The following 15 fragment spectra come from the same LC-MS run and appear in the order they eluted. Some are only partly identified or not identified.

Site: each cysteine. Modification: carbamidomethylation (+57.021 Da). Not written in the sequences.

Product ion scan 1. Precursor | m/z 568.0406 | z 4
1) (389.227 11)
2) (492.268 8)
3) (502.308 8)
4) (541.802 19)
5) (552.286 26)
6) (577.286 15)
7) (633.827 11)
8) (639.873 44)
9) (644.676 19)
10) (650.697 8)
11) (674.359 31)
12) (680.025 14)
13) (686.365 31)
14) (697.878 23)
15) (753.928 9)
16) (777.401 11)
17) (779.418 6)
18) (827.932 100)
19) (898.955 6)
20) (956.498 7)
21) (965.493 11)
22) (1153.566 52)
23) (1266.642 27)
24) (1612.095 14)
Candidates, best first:
- ACGVNIPYKISTSTNCKTVR (0.90)
Intensity explained: 58%
Backbone bonds with an ion: 8 of 19
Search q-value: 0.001
Observed mass: 2268.133 Da
Peaks accounted for: 777.401 -> y6+ | 965.493 -> y8+ | 1153.566 -> y10+ | 577.286 -> y10++ | 1266.642 -> y11+ | 633.827 -> y11++ | 697.878 -> y12++ | 779.418 -> y13++ | 827.932 -> y14++ | 552.286 -> y14+++ | 680.025 -> y18+++

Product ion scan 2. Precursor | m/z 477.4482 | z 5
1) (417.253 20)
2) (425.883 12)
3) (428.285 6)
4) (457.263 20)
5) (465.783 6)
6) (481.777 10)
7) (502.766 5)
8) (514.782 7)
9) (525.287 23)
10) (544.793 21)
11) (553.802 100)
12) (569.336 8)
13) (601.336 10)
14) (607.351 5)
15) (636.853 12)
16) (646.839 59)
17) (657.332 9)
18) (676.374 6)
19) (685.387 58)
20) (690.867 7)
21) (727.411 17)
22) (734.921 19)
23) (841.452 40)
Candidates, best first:
- ALRLDTGNYSWGSEATTRKTR (0.90)
Intensity explained: 63%
Backbone bonds with an ion: 9 of 20
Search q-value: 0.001
From protein: Small ribosomal subunit protein eS8z (RPS8A, Q93VG5)
Position in protein: 58-78
Species: Arabidopsis thaliana
Observed mass: 2382.205 Da
Peaks accounted for: 417.253 -> y7++ | 481.777 -> y8++ | 525.287 -> y9++ | 553.802 -> y10++ | 646.839 -> y11++ | 569.336 -> b5+ | 727.411 -> b7+ | 841.452 -> b8+ | 502.766 -> b9++ | 544.793 -> y10-H2O++

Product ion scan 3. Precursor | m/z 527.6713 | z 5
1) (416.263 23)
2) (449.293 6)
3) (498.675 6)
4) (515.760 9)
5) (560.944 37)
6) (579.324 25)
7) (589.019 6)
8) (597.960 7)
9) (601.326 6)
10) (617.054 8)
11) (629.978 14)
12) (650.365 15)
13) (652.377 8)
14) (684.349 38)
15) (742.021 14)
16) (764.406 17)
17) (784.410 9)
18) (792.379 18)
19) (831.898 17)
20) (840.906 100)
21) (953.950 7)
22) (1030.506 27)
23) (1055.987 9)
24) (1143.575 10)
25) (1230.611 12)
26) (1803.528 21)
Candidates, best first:
- AVLKIGENEPSEHSIHENAYGLAR (0.90)
Intensity explained: 76%
Backbone bonds with an ion: 10 of 23
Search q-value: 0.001
Observed mass: 2633.320 Da
Peaks accounted for: 416.263 -> y4+ | 579.324 -> y5+ | 650.365 -> y6+ | 764.406 -> y7+ | 1030.506 -> y9+ | 515.760 -> y9++ | 1143.575 -> y10+ | 1230.611 -> y11+ | 684.349 -> y12++ | 792.379 -> y14++ | 840.906 -> y15++ | 560.944 -> y15+++ | 831.898 -> y15-H2O++ | 953.950 -> y17-NH3++

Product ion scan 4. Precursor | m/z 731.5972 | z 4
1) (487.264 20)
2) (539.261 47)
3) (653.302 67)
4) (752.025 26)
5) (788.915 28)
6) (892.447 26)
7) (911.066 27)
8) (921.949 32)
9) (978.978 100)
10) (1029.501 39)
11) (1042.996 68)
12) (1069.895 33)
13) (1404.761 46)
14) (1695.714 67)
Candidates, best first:
- LSWGRSPNKQWRSDSGNQWNGGYSR (0.60)
- something else (0.40)
Observed mass: 2922.360 Da
Peaks accounted for: 539.261 -> y5+ | 653.302 -> y6+ | 921.949 -> b16++ | 978.978 -> b17++ | 1042.996 -> b18++

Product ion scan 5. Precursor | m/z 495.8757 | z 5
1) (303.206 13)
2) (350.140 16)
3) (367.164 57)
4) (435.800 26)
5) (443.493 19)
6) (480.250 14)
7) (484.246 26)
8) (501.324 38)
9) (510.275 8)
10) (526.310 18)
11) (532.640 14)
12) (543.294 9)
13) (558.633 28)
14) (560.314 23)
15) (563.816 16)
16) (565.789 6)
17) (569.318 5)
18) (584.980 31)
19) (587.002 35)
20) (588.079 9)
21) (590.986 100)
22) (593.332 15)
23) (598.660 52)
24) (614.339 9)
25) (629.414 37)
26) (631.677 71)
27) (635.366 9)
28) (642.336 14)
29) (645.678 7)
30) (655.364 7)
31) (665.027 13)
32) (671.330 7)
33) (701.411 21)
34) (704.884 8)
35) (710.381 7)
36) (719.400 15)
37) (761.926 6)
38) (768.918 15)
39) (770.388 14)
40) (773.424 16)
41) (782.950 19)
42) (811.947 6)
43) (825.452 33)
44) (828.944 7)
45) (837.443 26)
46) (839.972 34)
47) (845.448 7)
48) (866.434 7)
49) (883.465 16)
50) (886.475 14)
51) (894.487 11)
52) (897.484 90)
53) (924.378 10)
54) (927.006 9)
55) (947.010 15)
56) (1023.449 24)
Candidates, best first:
- AVANQVVDNYYRPDLKKAALAR (0.90)
Intensity explained: 38%
Backbone bonds with an ion: 9 of 21
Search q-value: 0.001
From protein: Large ribosomal subunit protein eL28z (RPL28A, O82204)
Position in protein: 100-121
Species: Arabidopsis thaliana
Observed mass: 2474.342 Da
Peaks accounted for: 501.324 -> y5+ | 629.414 -> y6+ | 435.800 -> y8++ | 701.411 -> y12++ | 782.950 -> y13++ | 839.972 -> y14++ | 560.314 -> y14+++ | 897.484 -> y15++ | 598.660 -> y15+++ | 947.010 -> y16++ | 631.677 -> y16+++ | 484.246 -> b5+

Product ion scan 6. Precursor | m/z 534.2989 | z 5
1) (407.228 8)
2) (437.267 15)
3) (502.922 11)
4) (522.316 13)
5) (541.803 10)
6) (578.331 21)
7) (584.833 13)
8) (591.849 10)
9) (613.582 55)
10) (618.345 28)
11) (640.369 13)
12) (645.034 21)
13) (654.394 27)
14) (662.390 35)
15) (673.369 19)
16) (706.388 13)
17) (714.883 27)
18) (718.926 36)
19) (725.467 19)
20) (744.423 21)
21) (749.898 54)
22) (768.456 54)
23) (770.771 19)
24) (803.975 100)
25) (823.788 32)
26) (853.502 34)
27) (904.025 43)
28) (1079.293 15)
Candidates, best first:
- VVCATSDKTVAVEVVRLAPHPKYK (0.90)
Intensity explained: 43%
Backbone bonds with an ion: 7 of 23
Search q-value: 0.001
Observed mass: 2666.458 Da
Peaks accounted for: 654.394 -> y11++ | 718.926 -> y12++ | 768.456 -> y13++ | 803.975 -> y14++ | 853.502 -> y15++ | 904.025 -> y16++ | 823.788 -> y22+++

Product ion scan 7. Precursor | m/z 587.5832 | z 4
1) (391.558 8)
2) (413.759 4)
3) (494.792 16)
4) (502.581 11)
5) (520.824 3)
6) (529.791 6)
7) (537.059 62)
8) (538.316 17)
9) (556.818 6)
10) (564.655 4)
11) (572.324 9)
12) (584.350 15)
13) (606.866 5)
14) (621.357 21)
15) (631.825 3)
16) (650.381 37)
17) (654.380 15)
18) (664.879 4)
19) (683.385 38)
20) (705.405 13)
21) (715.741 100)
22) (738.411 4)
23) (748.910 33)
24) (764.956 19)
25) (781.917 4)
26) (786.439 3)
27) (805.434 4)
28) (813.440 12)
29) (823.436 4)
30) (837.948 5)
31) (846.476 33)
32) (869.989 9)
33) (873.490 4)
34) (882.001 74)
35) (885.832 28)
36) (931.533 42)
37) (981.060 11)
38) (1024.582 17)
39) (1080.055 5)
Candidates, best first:
- TTPSVVAYTKSGDRLVGQIAKR (0.90)
Intensity explained: 68%
Backbone bonds with an ion: 9 of 21
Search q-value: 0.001
Observed mass: 2346.304 Da
Peaks accounted for: 606.866 -> y11++ | 650.381 -> y12++ | 764.956 -> y14++ | 846.476 -> y15++ | 564.655 -> y15+++ | 882.001 -> y16++ | 931.533 -> y17++ | 621.357 -> y17+++ | 981.060 -> y18++ | 654.380 -> y18+++ | 1024.582 -> y19++ | 683.385 -> y19+++ | 715.741 -> y20+++ | 537.059 -> y20++++ | 873.490 -> y16-NH3++

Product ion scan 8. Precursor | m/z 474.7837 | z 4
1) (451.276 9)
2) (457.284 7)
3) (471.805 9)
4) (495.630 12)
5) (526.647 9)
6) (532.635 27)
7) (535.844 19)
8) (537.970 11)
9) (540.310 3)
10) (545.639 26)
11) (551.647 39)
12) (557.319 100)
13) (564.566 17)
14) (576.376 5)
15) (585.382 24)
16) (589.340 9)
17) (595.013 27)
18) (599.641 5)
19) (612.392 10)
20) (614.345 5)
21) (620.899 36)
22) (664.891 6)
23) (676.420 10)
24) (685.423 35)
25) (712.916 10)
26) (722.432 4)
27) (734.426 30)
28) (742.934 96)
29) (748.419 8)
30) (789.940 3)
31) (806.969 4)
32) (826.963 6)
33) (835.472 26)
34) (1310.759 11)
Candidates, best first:
- IIGQDEAVKAISRAIRR (0.99)
Intensity explained: 70%
Backbone bonds with an ion: 9 of 16
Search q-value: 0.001
From protein: Chaperone protein ClpC1, chloroplastic (CLPC1, Q9FI56)
Position in protein: 610-626
Species: Arabidopsis thaliana
Observed mass: 1895.106 Da
Peaks accounted for: 471.805 -> y8++ | 535.844 -> y9++ | 585.382 -> y10++ | 620.899 -> y11++ | 685.423 -> y12++ | 457.284 -> y12+++ | 742.934 -> y13++ | 495.630 -> y13+++ | 806.969 -> y14++ | 835.472 -> y15++ | 557.319 -> y15+++ | 595.013 -> y16+++ | 576.376 -> y10-H2O++ | 612.392 -> y11-NH3++ | 676.420 -> y12-H2O++ | 734.426 -> y13-NH3++ | 826.963 -> y15-NH3++

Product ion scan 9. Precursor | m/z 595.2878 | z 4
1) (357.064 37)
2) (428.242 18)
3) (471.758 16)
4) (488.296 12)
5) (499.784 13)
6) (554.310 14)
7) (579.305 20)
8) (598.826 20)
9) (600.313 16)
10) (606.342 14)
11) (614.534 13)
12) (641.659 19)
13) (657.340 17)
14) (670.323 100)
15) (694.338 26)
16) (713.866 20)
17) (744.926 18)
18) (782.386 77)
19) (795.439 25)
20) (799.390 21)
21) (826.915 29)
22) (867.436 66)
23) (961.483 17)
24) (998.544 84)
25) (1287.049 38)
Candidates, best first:
- [Acetyl]-ANAASGMAVHDDCKLKFMELK (0.90)
Intensity explained: 43%
Backbone bonds with an ion: 7 of 20
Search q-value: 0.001
Observed mass: 2377.122 Da
Peaks accounted for: 795.439 -> y6+ | 598.826 -> y9++ | 713.866 -> y11++ | 782.386 -> y12++ | 867.436 -> y14++ | 961.483 -> y16++ | 670.323 -> y17+++

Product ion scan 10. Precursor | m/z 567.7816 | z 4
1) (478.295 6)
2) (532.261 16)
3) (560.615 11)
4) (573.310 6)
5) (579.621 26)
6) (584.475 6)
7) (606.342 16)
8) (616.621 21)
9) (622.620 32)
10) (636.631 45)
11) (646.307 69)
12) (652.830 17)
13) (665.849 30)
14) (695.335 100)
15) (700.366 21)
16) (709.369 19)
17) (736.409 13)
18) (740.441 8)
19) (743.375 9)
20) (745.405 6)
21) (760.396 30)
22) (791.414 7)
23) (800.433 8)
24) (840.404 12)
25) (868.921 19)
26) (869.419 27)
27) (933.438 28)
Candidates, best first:
- AIFAEGCKSVAAGMNAMDLRR (0.90)
Intensity explained: 64%
Backbone bonds with an ion: 8 of 20
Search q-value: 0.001
Observed mass: 2267.097 Da
Peaks accounted for: 652.830 -> y12++ | 760.396 -> y14++ | 840.404 -> y15++ | 560.615 -> y15+++ | 868.921 -> y16++ | 579.621 -> y16+++ | 933.438 -> y17++ | 622.620 -> y17+++ | 646.307 -> y18+++ | 695.335 -> y19+++ | 532.261 -> b10++ | 869.419 -> y16++ isotope

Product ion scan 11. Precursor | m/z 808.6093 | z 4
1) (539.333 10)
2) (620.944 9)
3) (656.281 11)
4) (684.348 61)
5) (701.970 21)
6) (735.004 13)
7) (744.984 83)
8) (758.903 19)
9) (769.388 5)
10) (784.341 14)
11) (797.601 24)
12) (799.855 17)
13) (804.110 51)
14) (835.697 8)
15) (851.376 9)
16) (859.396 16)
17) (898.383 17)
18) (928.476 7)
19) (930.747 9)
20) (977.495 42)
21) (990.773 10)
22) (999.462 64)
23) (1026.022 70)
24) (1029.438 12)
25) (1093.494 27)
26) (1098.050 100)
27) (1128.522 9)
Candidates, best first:
- GYGFVRFGDENERSRAMTEMNGAFCSSR (0.90)
Intensity explained: 51%
Backbone bonds with an ion: 10 of 27
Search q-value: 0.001
Observed mass: 3230.408 Da
Peaks accounted for: 656.281 -> y5+ | 784.341 -> y7+ | 898.383 -> y8+ | 1029.438 -> y9+ | 620.944 -> y16+++ | 701.970 -> y18+++ | 744.984 -> y19+++ | 851.376 -> y22+++ | 999.462 -> b9+ | 1128.522 -> b10+ | 735.004 -> b19+++ | 835.697 -> b22+++ | 859.396 -> b23+++ | 990.773 -> b26+++ | 1093.494 -> b19-NH3++ | 804.110 -> parent-H2O++++

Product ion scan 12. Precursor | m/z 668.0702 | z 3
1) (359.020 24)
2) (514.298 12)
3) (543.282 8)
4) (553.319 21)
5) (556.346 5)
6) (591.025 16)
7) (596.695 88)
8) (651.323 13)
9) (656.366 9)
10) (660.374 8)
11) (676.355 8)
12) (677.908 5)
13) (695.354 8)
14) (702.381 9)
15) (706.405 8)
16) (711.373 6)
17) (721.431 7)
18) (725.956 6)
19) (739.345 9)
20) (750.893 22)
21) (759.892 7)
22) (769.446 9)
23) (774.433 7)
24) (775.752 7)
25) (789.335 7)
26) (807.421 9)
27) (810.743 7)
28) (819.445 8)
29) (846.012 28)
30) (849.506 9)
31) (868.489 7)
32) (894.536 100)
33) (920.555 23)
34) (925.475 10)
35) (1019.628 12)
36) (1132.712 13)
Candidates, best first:
- TLPDTTKLIVAKNTLVFK (0.90)
Intensity explained: 52%
Backbone bonds with an ion: 6 of 17
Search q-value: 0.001
Observed mass: 2001.189 Da
Peaks accounted for: 721.431 -> y6+ | 920.555 -> y8+ | 1019.628 -> y9+ | 1132.712 -> y10+ | 846.012 -> y15++ | 894.536 -> y16++ | 596.695 -> y16+++ | 543.282 -> internal-PDTTK | 656.366 -> internal-PDTTKL

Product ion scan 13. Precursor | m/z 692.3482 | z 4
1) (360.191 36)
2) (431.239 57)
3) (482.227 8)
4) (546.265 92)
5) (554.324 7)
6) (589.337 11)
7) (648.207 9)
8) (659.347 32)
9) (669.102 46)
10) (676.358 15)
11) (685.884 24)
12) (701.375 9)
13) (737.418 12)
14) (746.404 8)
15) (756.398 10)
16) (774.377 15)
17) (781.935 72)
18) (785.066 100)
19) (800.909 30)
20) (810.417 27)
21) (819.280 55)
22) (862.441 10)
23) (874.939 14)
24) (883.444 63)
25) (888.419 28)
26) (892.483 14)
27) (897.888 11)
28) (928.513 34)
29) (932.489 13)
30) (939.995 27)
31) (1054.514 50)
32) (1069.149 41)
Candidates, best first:
- EAADLIKKGKMCCLFINDLDAGAGR (0.90)
Intensity explained: 44%
Backbone bonds with an ion: 7 of 24
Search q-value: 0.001
Observed mass: 2765.364 Da
Peaks accounted for: 431.239 -> y5+ | 546.265 -> y6+ | 659.347 -> y7+ | 774.377 -> y8+ | 888.419 -> y9+ | 756.398 -> y20+++ | 883.444 -> b15++ | 939.995 -> b16++ | 1054.514 -> b18++ | 482.227 -> b5-H2O+ | 800.909 -> b14-H2O++ | 874.939 -> b15-NH3++

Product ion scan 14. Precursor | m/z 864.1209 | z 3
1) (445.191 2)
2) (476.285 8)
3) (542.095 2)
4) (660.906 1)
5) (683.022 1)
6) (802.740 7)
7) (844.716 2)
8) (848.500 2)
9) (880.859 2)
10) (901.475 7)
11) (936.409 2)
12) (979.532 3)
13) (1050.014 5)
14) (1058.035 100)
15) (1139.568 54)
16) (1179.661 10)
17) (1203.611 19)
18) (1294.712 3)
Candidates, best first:
- AIKYPSEHRDVDSLMSFVNLLR (0.90)
Intensity explained: 91%
Backbone bonds with an ion: 7 of 21
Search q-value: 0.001
Observed mass: 2589.341 Da
Peaks accounted for: 848.500 -> y7+ | 979.532 -> y8+ | 1179.661 -> y10+ | 901.475 -> y15++ | 1058.035 -> y18++ | 1139.568 -> y19++ | 1203.611 -> y20++ | 802.740 -> y20+++ | 476.285 -> b4+

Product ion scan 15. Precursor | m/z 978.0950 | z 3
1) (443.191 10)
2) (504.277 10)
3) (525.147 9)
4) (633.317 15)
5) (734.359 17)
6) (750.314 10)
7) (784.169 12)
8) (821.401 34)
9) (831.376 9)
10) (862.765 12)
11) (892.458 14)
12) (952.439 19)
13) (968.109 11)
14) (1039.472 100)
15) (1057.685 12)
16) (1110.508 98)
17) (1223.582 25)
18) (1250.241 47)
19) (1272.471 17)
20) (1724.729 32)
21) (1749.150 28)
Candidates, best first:
- [Acetyl]-ATPMVEDTSSFEEDQLASMSTEDITR (0.90)
Intensity explained: 61%
Backbone bonds with an ion: 9 of 25
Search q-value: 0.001
Observed mass: 2931.263 Da
Peaks accounted for: 504.277 -> y4+ | 633.317 -> y5+ | 734.359 -> y6+ | 821.401 -> y7+ | 952.439 -> y8+ | 1039.472 -> y9+ | 1110.508 -> y10+ | 1223.582 -> y11+ | 443.191 -> b4+

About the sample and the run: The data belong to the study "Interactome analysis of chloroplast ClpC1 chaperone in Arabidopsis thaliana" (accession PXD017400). The specimen is from Arabidopsis thaliana. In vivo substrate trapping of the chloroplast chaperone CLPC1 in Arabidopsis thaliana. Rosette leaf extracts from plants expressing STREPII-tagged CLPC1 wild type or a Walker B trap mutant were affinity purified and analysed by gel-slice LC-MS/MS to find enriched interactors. Experimental condition: material: rosette leaf, StrepTactin affinity eluate. The digestion used trypsin. Mass spectrometer used: Q Exactive.